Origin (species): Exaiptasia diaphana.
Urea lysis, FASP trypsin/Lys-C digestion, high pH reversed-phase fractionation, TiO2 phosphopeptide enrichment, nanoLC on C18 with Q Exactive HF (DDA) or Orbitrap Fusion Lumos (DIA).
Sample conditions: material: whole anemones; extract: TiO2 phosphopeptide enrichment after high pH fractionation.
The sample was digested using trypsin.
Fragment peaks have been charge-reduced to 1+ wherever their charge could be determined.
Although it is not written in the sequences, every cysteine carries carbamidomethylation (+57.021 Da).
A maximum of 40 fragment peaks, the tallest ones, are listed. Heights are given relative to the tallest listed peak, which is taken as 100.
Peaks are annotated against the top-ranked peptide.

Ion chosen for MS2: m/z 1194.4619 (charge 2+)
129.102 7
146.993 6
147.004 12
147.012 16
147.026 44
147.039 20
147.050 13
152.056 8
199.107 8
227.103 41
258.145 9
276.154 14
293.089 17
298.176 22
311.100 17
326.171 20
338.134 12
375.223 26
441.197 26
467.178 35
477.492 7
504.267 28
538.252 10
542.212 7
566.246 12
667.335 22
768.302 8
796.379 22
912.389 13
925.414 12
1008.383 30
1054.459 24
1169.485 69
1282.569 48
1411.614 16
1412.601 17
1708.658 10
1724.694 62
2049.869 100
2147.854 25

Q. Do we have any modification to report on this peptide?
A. Yes. Modification list: cyclisation to pyroglutamate on the N-terminus and phosphorylation on S7.

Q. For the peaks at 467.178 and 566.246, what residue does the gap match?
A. Observed 99.068, residue mass 99.068, matched to valine (V).

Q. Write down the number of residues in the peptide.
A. 19 residues long.

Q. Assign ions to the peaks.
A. y1-18 129.102, int. EP-28 199.107, int. EP 227.103, y2-18 258.145, y2 276.154, int. PEV 326.171, b3 338.134, y3 375.223, int. PEVD 441.197, b4 467.178, y4 504.267, a5 538.252, b5 566.246, y5 667.335, y6 796.379, y15-98(2+) 912.389, y7 925.414, b9-98 1008.383, y8 1054.459, y9 1169.485, y10 1282.569, y11 1411.614, y14-98 1724.694, y17-98 2049.869, y17 2147.854

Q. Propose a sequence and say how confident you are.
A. [Gln->pyro-Glu]-QEPEVDS[Phospho]EELDEEEYEVEK - near certain, 99%

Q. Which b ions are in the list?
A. b3, b4 and b5.

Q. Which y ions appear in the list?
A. y2, y3, y4, y5, y6, y7, y8, y9, y10, y11 and y17.

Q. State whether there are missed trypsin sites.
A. None were missed.